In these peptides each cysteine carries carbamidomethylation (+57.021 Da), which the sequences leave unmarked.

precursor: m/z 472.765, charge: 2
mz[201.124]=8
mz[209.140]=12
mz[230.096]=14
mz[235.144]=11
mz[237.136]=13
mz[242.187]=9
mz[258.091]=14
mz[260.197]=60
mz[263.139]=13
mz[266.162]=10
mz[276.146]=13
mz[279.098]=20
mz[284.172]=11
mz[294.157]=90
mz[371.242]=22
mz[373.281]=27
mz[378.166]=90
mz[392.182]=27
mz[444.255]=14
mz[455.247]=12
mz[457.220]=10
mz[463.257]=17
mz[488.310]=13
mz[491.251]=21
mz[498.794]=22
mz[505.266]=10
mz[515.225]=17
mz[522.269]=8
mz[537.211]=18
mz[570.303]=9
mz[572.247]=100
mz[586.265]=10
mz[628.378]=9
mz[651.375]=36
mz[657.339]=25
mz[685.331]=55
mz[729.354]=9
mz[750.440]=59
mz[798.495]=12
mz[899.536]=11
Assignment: GHVYDILK (near certain)
Molecular formula: C44H69N11O12
Monoisotopic mass: 943.5127 Da
Cleavages seen: 6 of 7
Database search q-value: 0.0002
Protein match: Malic enzyme (LOC113518815, A0A6J1WUN0)
Measured neutral mass: 943.515 Da
Residues the ladder does not order: L7-K8
Peaks accounted for: 572.25 b5; 294.16 b3; 378.17 internal VYD; 260.20 y2; 750.44 y6; 685.33 b6; 651.38 y5; 373.28 y3; 392.18 internal YDI; 657.34 a6; 491.25 internal VYDI; 279.10 internal YD; 515.23 internal HVYD; 444.26 y7^2+; 488.31 y4; 276.15 b3-H2O; 237.14 internal HV; 263.14 internal VY; 209.14 internal HV-CO; 235.14 internal VY-CO; 457.22 b4; 505.27 internal YDIL; 266.16 a3; 242.19 y2-H2O

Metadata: Biological source: Galleria mellonella. Conditions of this sample: material: saliva; time: larva; medium: beeswax. Proteins were cut into peptides with trypsin. MS/MS acquired on Q Exactive HF.